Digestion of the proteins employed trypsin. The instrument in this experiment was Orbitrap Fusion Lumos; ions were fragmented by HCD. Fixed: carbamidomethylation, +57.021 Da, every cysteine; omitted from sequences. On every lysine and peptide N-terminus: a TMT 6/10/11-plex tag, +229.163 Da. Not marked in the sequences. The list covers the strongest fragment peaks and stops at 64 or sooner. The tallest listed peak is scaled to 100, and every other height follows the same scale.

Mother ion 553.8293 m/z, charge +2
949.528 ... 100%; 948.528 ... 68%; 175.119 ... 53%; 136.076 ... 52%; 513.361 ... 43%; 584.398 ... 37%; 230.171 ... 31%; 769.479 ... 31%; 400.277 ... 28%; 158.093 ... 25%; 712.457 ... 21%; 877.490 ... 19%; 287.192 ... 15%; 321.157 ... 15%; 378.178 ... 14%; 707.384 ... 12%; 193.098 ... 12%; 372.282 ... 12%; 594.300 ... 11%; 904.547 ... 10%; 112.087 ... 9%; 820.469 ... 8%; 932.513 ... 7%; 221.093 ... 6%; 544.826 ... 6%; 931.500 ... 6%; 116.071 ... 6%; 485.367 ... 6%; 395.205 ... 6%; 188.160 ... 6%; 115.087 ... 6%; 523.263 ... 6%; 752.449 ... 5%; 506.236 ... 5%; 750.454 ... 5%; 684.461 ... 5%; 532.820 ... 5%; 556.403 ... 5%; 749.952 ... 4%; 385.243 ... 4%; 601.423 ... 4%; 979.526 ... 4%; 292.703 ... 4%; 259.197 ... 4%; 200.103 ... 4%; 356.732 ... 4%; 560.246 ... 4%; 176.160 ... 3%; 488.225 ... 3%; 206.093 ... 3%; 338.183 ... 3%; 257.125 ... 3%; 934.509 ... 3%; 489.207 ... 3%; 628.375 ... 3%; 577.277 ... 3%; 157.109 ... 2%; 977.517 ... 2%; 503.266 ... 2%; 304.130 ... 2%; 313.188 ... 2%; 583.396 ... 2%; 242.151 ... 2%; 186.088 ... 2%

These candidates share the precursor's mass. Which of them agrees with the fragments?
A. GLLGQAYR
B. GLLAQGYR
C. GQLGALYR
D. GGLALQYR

Chosen: B (GLLAQGYR).

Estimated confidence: 99%
Assigned peaks:
175.12 → y1
136.08 → Imm-Y
513.36 → b3
584.40 → b4
230.17 → intact tag
769.48 → b6
400.28 → b2
158.09 → y1-NH3
712.46 → b5
287.19 → b1
321.16 → y2-NH3
378.18 → y3-NH3
707.38 → y6
193.10 → internal GY-CO
372.28 → a2
594.30 → y5
112.09 → Imm-R-NH3
820.47 → y7
221.09 → internal GY
544.83 → parent-H2O²⁺
485.37 → a3
395.21 → y3
523.26 → y4
752.45 → b6-NH3
506.24 → y4-NH3
684.46 → a5
556.40 → a4
259.20 → a1
200.10 → internal AQ
338.18 → y2
257.13 → internal AQG
577.28 → y5-NH3
157.11 → y1-H2O
313.19 → internal LAQ
186.09 → internal QG